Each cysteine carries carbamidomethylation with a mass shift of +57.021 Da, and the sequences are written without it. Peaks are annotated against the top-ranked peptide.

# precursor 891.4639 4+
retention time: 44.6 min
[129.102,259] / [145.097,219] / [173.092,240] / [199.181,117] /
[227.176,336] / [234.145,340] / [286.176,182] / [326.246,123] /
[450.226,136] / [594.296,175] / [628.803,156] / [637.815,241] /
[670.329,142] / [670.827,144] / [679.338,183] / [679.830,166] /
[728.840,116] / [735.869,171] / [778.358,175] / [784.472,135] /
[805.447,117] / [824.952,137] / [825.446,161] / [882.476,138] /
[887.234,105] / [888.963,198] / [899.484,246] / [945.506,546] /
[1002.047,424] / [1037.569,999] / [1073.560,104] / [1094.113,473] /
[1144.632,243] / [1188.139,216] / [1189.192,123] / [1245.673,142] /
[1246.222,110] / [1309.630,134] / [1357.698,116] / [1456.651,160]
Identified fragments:
mz,ion
234.15,y2
450.23,y4
888.96,y15^2
945.51,y16^2
1002.05,y17^2
1037.57,y18^2
1094.11,y19^2
1144.63,y20^2
1188.14,y21^2
173.09,b2
286.18,b3
899.48,b8
1073.56,b10
594.30,b11^2
637.82,b12^2
129.10,y1-H2O
628.80,b12-H2O^2
679.34,b13-H2O^2
679.83,b13-NH3^2
735.87,b14-H2O^2
145.10,a2
199.18,internal-IL-CO
227.18,internal-IL
Top candidate: TAIKEQLDSSNSTIAILQTEKDKLELEITDSK at M+1
Match confidence: 55%
Alternatives: TAIKEQLDSSN(deam)STIAILQTEKDKLELEITDSK (confidence 35%)
Protein's organism: Homo sapiens | Observed mass: 3561.826 Da (M+1 peak)

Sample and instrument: Taxonomy: Homo sapiens. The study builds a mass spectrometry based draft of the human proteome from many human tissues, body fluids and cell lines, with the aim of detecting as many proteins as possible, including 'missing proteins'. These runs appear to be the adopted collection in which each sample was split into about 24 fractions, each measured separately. The proteins had been digested by trypsin. Note that fragmentation was by HCD.